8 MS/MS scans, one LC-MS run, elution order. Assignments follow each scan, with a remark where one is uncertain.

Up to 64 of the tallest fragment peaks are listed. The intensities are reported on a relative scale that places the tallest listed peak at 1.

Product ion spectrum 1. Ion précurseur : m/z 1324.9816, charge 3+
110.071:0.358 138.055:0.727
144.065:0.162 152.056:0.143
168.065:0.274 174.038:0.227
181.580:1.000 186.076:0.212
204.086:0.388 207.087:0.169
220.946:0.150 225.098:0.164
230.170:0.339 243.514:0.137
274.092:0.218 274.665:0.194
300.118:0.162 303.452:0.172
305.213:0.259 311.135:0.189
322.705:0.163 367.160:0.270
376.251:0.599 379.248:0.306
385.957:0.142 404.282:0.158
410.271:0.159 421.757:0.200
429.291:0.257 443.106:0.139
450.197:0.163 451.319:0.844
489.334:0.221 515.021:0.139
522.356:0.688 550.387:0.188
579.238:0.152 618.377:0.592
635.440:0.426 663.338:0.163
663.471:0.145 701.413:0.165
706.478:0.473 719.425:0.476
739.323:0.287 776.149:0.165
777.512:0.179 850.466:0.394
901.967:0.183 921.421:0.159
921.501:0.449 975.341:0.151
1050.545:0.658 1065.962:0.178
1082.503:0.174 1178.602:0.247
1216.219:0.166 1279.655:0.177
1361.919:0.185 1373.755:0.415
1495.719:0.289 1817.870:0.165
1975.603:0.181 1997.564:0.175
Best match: (+304.21)-ALETMAEQTTDVVHS(+79.97)PSTDTTPGPDTEAALAK(+304.21)
Reliability: low, 60%
Runners-up: (+304.21)-ALETMAEQTTDVVHSPSTDTT(+79.97)PGPDTEAALAK(+304.21) [very low, 20%]; (+304.21)-ALETMAEQTTDVVHSPS(+79.97)TDTTPGPDTEAALAK(+304.21) [very low, 10%]
Assigned peaks for the first candidate: [(451.319, "y1 +K(+304.21)"), (522.356, "y2 +A"), (635.440, "y3 +L"), (706.478, "y4 +A"), (777.512, "y5 +A"), (1373.755, "y11"), (376.251, "b1 +(+304.21)-A"), (489.334, "b2 +L"), (618.377, "b3 +E"), (719.425, "b4 +T"), (850.466, "b5 +M"), (921.501, "b6 +A"), (1050.545, "b7 +E"), (1178.602, "b8 +Q"), (1279.655, "b9 +T"), (1495.719, "b11 +TD"), (701.413, "b4-H2O"), (1082.503, "b17-H2O 2+"), (367.160, "PGPD internal"), (110.071, "imm H"), (305.213, "whole tag")]

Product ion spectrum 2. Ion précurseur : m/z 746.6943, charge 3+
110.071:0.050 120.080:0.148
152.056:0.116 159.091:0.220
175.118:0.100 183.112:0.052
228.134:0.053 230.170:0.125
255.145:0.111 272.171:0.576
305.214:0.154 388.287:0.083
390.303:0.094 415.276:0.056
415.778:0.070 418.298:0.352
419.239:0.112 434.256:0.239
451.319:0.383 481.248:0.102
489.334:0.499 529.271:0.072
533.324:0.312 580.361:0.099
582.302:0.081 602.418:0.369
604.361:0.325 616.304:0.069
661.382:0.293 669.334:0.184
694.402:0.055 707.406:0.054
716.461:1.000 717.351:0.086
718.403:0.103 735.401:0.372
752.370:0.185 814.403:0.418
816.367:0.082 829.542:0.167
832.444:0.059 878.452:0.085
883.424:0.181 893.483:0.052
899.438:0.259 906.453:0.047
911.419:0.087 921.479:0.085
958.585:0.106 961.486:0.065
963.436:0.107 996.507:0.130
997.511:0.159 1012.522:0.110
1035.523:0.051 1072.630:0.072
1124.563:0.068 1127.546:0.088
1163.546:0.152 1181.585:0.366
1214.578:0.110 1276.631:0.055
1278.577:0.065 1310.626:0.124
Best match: (+304.21)-LGEMWNNLS(+79.97)DNEK(+304.21)
Reliability: high, 95%
Assigned peaks: [(451.319, "y1 +K(+304.21)"), (580.361, "y2 +E"), (694.402, "y3 +N"), (418.298, "b1 +(+304.21)-L"), (604.361, "b3 +GE"), (735.401, "b4 +M"), (921.479, "b5 +W"), (1035.523, "b6 +N"), (878.452, "y5-H3PO4"), (390.303, "a1"), (707.406, "a4"), (893.483, "a5"), (159.091, "imm W"), (305.214, "whole tag")]

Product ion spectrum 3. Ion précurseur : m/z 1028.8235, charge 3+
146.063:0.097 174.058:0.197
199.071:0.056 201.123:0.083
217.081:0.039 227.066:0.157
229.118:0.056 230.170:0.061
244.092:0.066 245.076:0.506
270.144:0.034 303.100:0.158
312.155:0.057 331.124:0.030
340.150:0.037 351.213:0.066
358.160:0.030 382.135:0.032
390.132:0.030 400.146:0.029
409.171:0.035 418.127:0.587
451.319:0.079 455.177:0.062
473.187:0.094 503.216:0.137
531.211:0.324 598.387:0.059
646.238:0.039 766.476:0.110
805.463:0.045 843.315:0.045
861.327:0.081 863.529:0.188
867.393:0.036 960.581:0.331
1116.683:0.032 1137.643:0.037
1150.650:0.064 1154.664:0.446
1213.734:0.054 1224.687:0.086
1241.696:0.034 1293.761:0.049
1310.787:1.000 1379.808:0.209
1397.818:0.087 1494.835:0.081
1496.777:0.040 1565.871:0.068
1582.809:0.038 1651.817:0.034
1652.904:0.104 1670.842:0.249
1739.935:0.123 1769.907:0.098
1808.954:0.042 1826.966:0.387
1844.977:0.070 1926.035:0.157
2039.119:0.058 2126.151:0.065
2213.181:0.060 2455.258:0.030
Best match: (+42.01)-MEDIDQSSLVSSSADS(+79.97)PPRPPPAFK(+304.21)
Reliability: high, 90%
Runners-up: (+42.01)-MEDIDQSSLVSSS(+79.97)ADSPPRPPPAFK(+304.21) [very low, 5%]
Assigned peaks for the first candidate: [(451.319, "y1 +K(+304.21)"), (598.387, "y2 +F"), (766.476, "y4 +PA"), (863.529, "y5 +P"), (960.581, "y6 +P"), (1116.683, "y7 +R"), (1213.734, "y8 +P"), (1310.787, "y9 +P"), (174.058, "b1 +(+42.01)-M"), (303.100, "b2 +E"), (418.127, "b3 +D"), (531.211, "b4 +I"), (646.238, "b5 +D"), (861.327, "b7 +QS"), (1293.761, "y9-NH3"), (1379.808, "y10-H3PO4"), (1494.835, "y11-H3PO4"), (1565.871, "y12-H3PO4"), (1652.904, "y13-H3PO4"), (1739.935, "y14-H3PO4"), (1826.966, "y15-H3PO4"), (1926.035, "y16-H3PO4"), (2039.119, "y17-H3PO4"), (2126.151, "y18-H3PO4"), (2213.181, "y19-H3PO4"), (843.315, "b7-H2O"), (146.063, "a1"), (390.132, "a3"), (503.216, "a4"), (201.123, "SL internal"), (217.081, "ED-CO internal"), (227.066, "ED-H2O internal"), (229.118, "DI internal"), (244.092, "DQ internal"), (245.076, "ED internal"), (331.124, "DQS internal"), (340.150, "EDI-H2O internal"), (351.213, "PPR internal"), (358.160, "EDI internal"), (473.187, "EDID internal")]

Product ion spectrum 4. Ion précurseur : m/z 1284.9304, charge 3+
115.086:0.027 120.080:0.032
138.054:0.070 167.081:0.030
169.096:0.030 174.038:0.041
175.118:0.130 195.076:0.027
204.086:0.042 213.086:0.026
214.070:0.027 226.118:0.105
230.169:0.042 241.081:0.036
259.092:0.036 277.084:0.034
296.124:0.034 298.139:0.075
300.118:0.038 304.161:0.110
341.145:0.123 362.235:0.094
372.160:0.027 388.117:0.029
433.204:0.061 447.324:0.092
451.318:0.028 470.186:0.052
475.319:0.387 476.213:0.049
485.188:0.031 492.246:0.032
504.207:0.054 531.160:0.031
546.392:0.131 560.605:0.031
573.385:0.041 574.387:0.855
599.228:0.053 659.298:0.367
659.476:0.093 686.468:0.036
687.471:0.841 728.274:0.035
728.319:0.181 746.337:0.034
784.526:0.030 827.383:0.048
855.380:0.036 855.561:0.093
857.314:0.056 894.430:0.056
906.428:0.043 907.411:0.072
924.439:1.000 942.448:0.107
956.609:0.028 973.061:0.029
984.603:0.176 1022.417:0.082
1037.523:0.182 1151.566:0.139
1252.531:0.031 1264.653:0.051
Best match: (+304.21)-GLVLPAEPDSGFPQDEEEEM(+15.99)LNLPVS(+79.97)PEEER
Reliability: very high, 99%
Assigned peaks: [(175.118, "y1 +R"), (304.161, "y2 +E"), (433.204, "y3 +E"), (659.298, "y5 +PE"), (1022.417, "y8 +PVS(+79.97)"), (362.235, "b1 +(+304.21)-G"), (475.319, "b2 +L"), (574.387, "b3 +V"), (687.471, "b4 +L"), (784.526, "b5 +P"), (855.561, "b6 +A"), (984.603, "b7 +E"), (728.319, "y6-H3PO4"), (827.383, "y7-H3PO4"), (924.439, "y8-H3PO4"), (1037.523, "y9-H3PO4"), (1151.566, "y10-H3PO4"), (1264.653, "y11-H3PO4"), (746.337, "y12-H2O 2+"), (447.324, "a2"), (546.392, "a3"), (659.476, "a4"), (956.609, "a7"), (169.096, "PA internal"), (213.086, "PD internal"), (226.118, "PQ internal"), (241.081, "EE-H2O internal"), (259.092, "EE internal"), (277.084, "EM(+15.99) internal"), (298.139, "PAE internal"), (300.118, "PDS internal"), (341.145, "PQD internal"), (470.186, "PQDE internal"), (485.188, "PEEE internal"), (504.207, "EM(+15.99)LN internal"), (599.228, "PQDEE internal"), (728.274, "PQDEEE internal"), (120.080, "imm F")]

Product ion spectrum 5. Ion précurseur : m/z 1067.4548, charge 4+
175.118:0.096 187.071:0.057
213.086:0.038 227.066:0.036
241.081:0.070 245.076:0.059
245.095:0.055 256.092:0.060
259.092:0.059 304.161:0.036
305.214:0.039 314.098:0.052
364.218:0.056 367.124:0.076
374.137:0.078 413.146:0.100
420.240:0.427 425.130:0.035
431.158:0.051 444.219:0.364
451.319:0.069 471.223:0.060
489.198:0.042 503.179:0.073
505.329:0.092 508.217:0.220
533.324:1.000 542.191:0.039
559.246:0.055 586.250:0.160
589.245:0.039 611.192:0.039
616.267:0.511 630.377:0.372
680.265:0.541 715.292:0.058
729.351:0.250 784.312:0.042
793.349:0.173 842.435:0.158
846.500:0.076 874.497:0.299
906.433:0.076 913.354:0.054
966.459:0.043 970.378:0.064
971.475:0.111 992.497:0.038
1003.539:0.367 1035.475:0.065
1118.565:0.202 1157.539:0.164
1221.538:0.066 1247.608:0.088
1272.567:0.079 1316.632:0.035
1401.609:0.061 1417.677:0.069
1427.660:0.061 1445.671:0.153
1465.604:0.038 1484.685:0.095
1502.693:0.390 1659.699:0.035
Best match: (+304.21)-DLPPFEDES(+79.97)EGLLGTEGPM(+15.99)EEEEDGEELIGDGM(+15.99)ER
Reliability: very high, 98%
Assigned peaks: [(175.118, "y1 +R"), (304.161, "y2 +E"), (508.217, "y4 +GM(+15.99)"), (680.265, "y6 +GD"), (793.349, "y7 +I"), (906.433, "y8 +L"), (1035.475, "y9 +E"), (1221.538, "y11 +GE"), (1465.604, "y13 +ED"), (420.240, "b1 +(+304.21)-D"), (533.324, "b2 +L"), (630.377, "b3 +P"), (874.497, "b5 +PF"), (1003.539, "b6 +E"), (1118.565, "b7 +D"), (1247.608, "b8 +E"), (444.219, "y4-CH4SO"), (559.246, "y5-CH4SO"), (616.267, "y6-CH4SO"), (729.351, "y7-CH4SO"), (842.435, "y8-CH4SO"), (971.475, "y9-CH4SO"), (1157.539, "y11-CH4SO"), (1272.567, "y12-CH4SO"), (1401.609, "y13-CH4SO"), (1659.699, "y15-CH4SO"), (1316.632, "b9-H3PO4"), (1445.671, "b10-H3PO4"), (1502.693, "b11-H3PO4"), (505.329, "a2"), (846.500, "a5"), (187.071, "EG internal"), (227.066, "ED-H2O internal"), (241.081, "EE-H2O internal"), (245.076, "ED internal"), (245.095, "PM(+15.99) internal"), (259.092, "EE internal"), (374.137, "PM(+15.99)E internal"), (431.158, "EGPM(+15.99) internal"), (471.223, "PPFE internal"), (489.198, "PFED internal"), (503.179, "PM(+15.99)EE internal"), (586.250, "PPFED internal"), (715.292, "PPFEDE internal"), (305.214, "whole tag")]

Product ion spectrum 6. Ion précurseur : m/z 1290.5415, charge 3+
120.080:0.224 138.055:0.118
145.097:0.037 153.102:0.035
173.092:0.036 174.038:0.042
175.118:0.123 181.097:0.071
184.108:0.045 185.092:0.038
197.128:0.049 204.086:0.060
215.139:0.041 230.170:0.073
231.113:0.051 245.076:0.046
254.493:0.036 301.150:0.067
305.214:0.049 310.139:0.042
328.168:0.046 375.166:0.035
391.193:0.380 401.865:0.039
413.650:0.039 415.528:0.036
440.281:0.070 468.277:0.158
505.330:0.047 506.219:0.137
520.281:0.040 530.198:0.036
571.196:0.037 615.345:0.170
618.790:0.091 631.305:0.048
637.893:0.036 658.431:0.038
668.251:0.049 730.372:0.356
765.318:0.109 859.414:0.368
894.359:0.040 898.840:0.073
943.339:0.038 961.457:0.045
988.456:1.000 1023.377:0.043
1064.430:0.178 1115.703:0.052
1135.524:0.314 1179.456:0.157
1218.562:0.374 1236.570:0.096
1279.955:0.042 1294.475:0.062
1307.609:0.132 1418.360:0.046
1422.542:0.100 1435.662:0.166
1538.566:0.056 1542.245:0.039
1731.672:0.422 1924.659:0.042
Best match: (+304.21)-YFDEEFTAQM(+15.99)ITITPPDQDDS(+79.97)MEC(+57.02)VDSER
Reliability: low, 50%
Runners-up: (+304.21)-YFDEEFTAQM(+15.99)ITIT(+79.97)PPDQDDSMEC(+57.02)VDSER [very low, 30%]; (+304.21)-YFDEEFTAQMIT(+79.97)ITPPDQDDSM(+15.99)EC(+57.02)VDSER [very low, 15%]
Assigned peaks for the first candidate: [(175.118, "y1 +R"), (391.193, "y3 +SE"), (506.219, "y4 +D"), (765.318, "y6 +C(+57.02)V"), (894.359, "y7 +E"), (468.277, "b1 +(+304.21)-Y"), (615.345, "b2 +F"), (730.372, "b3 +D"), (859.414, "b4 +E"), (988.456, "b5 +E"), (1135.524, "b6 +F"), (1236.570, "b7 +T"), (1307.609, "b8 +A"), (1435.662, "b9 +Q"), (1218.562, "b7-H2O"), (440.281, "a1"), (145.097, "TA-CO internal"), (173.092, "TA internal"), (197.128, "IT-H2O internal"), (215.139, "IT internal"), (245.076, "DE internal"), (301.150, "TAQ internal"), (310.139, "PPD internal"), (571.196, "PDQDD internal"), (668.251, "PPDQDD internal"), (120.080, "imm F"), (305.214, "whole tag")]

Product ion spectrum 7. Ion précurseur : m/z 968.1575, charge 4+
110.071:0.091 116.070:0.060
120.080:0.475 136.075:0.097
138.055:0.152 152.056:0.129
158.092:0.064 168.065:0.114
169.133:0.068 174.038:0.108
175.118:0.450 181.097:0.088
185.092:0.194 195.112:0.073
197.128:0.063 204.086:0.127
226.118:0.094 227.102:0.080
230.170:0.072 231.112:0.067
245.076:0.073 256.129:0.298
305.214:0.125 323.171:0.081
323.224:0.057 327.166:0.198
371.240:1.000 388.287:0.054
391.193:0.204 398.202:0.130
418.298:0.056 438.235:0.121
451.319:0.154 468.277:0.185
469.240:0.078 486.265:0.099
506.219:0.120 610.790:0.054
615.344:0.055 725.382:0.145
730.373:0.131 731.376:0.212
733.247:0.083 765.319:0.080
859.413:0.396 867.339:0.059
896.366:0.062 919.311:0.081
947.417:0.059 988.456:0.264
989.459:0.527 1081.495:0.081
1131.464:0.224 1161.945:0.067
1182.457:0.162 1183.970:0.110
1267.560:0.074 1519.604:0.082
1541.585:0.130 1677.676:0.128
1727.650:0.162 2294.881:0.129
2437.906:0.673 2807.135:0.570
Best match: (+304.21)-YFDEEFT(+79.97)AQM(+15.99)ITITPPDQDDSMEC(+57.02)VDSER
Reliability: very low, 30%
Runners-up: (+304.21)-YFDEEFTAQMITITPPDQDDS(+79.97)M(+15.99)EC(+57.02)VDSER [very low, 25%]; (+304.21)-YFDEEFTAQM(+15.99)ITIT(+79.97)PPDQDDSMEC(+57.02)VDSER [very low, 20%]; (+304.21)-YFDEEFTAQM(+15.99)ITITPPDQDDS(+79.97)MEC(+57.02)VDSER [very low, 10%]; something unlisted [very low, 15%]
Assigned peaks for the first candidate: [(175.118, "y1 +R"), (391.193, "y3 +SE"), (506.219, "y4 +D"), (765.319, "y6 +C(+57.02)V"), (468.277, "b1 +(+304.21)-Y"), (615.344, "b2 +F"), (730.373, "b3 +D"), (859.413, "b4 +E"), (988.456, "b5 +E"), (158.092, "y1-NH3"), (120.080, "imm F"), (136.075, "imm Y"), (305.214, "whole tag")]

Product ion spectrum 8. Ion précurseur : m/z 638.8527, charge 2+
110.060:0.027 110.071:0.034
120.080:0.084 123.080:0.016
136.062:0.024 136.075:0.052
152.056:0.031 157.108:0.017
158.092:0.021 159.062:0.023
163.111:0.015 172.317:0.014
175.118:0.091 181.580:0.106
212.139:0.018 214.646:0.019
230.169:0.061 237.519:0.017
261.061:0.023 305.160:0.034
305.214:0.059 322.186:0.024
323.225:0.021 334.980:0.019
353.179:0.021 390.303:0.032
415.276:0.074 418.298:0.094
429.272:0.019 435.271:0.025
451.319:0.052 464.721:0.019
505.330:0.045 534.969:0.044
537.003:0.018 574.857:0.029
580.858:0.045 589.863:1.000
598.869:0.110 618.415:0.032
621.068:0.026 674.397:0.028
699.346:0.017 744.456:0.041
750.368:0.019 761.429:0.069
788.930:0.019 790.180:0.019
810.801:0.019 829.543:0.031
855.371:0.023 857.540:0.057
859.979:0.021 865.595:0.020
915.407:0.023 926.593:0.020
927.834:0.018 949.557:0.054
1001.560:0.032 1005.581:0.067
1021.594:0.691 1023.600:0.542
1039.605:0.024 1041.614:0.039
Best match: (+304.21)-ISIGS(+79.97)LFR
Reliability: high, 85%
Runners-up: something unlisted [very low, 15%]
Assigned peaks: [(175.118, "y1 +R"), (322.186, "y2 +F"), (435.271, "y3 +L"), (418.298, "b1 +(+304.21)-I"), (505.330, "b2 +S"), (618.415, "b3 +I"), (157.108, "y1-H2O"), (158.092, "y1-NH3"), (305.160, "y2-NH3"), (674.397, "y6-H3PO4"), (761.429, "y7-H3PO4"), (744.456, "b5-H3PO4"), (857.540, "b6-H3PO4"), (390.303, "a1"), (589.863, "precursor-H3PO4 2+"), (120.080, "imm F"), (305.214, "whole tag")]

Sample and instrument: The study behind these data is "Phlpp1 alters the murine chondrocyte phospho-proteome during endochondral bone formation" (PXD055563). The sample material stems from Mus musculus. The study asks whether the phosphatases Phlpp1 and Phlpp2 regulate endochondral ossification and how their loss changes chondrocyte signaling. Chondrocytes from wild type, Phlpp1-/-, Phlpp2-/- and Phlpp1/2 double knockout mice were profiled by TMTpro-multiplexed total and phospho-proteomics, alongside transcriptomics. Conditions of this sample: material: chondrocytes; extract: phosphopeptide enriched (Fe-NTA); fraction: 01. Digest: trypsin. Instrument used: Orbitrap Fusion Lumos.